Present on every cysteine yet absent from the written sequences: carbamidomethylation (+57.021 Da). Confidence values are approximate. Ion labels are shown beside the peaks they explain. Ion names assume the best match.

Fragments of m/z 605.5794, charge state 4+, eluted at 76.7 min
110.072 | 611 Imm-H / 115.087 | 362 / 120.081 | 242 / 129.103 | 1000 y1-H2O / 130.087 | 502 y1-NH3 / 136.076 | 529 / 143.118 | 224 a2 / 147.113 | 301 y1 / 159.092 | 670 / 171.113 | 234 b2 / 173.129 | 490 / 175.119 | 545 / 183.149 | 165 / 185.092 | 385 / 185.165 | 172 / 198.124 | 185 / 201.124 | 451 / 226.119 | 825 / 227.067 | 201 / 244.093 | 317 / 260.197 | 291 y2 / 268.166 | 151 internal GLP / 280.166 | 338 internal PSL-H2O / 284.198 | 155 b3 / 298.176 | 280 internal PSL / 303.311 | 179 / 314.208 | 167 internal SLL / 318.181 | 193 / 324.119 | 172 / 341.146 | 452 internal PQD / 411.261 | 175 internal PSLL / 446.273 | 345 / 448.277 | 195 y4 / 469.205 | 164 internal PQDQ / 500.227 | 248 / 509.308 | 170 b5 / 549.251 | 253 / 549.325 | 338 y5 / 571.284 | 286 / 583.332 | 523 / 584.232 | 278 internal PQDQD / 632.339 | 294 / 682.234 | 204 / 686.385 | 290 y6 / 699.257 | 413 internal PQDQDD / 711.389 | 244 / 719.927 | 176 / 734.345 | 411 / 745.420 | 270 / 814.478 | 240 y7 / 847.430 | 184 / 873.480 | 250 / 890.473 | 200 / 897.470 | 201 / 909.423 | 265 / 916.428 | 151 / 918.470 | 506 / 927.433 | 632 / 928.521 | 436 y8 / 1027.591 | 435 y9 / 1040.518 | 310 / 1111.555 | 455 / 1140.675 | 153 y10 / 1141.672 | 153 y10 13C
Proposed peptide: LGLPQDQDDPSLLVNKHTSTLK
Assignment confidence: almost certain
Alternative assignments: -
Chemical formula: C105H175N29O36
Calculated monoisotopic mass: 2418.2755 Da
Share of listed intensity explained: 39%
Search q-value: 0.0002
Protein: Specifically androgen-regulated gene protein (Sarg, Q8BI29)
Residues: 356-377
Precursor neutral mass: 2418.288 Da

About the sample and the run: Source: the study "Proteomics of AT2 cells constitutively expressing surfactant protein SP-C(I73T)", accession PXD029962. The sample is from Mus musculus. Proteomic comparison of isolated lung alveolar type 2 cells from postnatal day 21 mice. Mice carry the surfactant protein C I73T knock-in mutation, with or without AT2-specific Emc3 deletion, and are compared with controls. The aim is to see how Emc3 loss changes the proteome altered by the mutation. Recorded for this sample: strain: C57BL/6J; material: isolated lung alveolar type 2 cells; genotype: Sftpc I73T knock-in with Emc3 deletion in AT2 cells (I73T/CreERT;Emc3 flox/flox). Enzymatic digestion was performed using trypsin. The mass spectrometer used was Q Exactive HF, with HCD as the fragmentation method.